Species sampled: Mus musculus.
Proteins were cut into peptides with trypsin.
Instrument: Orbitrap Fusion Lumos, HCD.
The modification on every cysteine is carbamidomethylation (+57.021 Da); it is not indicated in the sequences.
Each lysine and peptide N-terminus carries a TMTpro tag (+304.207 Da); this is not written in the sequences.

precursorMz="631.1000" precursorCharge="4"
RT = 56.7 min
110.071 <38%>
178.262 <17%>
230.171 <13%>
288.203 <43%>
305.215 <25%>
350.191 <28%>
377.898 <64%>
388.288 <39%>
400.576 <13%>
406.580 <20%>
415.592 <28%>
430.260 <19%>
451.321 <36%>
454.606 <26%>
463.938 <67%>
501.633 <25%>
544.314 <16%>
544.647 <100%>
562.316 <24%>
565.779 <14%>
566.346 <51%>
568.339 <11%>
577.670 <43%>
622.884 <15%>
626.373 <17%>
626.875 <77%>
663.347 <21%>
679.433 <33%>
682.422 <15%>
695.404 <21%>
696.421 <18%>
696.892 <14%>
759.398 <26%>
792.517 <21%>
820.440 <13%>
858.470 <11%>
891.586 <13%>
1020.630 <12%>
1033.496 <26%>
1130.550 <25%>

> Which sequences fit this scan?
EQHKLFPPSADYPDLR
P(correct): 99%
Next best: nothing close

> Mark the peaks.
110.071: H immonium
288.203: y2
305.215: whole tag
350.191: b3^2
377.898: b4^3
415.592: b5^3
562.316: b2
565.779: y10^2
566.346: b4^2
622.884: b5^2
663.347: y5
696.421: b6^2
1033.496: y9
1130.550: y10
Probable second peptide in the scan: TTPTDKHIEVLIDK, 4+, precursor 631.38. Ions: y1 451.321, y3 679.433, y4 792.517, b5 820.440, y5 891.586, y6 1020.630